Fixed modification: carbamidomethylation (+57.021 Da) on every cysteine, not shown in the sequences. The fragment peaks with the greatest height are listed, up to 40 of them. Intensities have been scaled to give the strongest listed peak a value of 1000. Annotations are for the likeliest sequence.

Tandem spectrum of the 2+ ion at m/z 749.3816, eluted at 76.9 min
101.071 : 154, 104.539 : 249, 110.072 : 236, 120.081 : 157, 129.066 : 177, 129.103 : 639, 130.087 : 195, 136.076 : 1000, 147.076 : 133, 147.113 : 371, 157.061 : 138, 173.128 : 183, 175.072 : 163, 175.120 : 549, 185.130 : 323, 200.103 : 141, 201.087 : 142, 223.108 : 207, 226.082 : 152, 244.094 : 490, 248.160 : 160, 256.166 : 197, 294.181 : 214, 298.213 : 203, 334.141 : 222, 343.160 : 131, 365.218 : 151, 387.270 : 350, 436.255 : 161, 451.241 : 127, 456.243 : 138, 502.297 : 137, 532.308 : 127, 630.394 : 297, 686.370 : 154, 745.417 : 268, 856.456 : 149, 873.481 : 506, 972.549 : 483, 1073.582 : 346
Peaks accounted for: 175.120 -> y1 +R, 387.270 -> y3 +VL, 502.297 -> y4 +D, 630.394 -> y5 +K, 745.417 -> y6 +D, 873.481 -> y7 +Q, 972.549 -> y8 +V, 1073.582 -> y9 +T, 175.072 -> b2 +SS, 856.456 -> y7-NH3, 157.061 -> b2-H2O, 244.094 -> b3-H2O, 147.076 -> a2, 343.160 -> internal VQD, 101.071 -> Q immonium, 136.076 -> Y immonium
Matches:
* SSSYTVQDKDVLR [99%]
Modifications: none
Monoisotopic mass: 1496.7471 Da
Precursor error: +1.0 ppm
Bonds covered: 9 of 12
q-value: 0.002
From protein: Class II aldolase/adducin N-terminal domain protein (L490_2900, A0ABR4RC29)
Location: 6-18
Measured neutral mass: 1496.749 Da
Residues the ladder does not order: S3-Y4, V11-L12

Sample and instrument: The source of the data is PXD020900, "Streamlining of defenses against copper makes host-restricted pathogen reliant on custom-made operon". This one is from Bordetella bronchiseptica. Recorded for this sample: material: cells; medium: Stainer-Scholte medium. The proteins had been digested by trypsin. Data acquired on Q Exactive.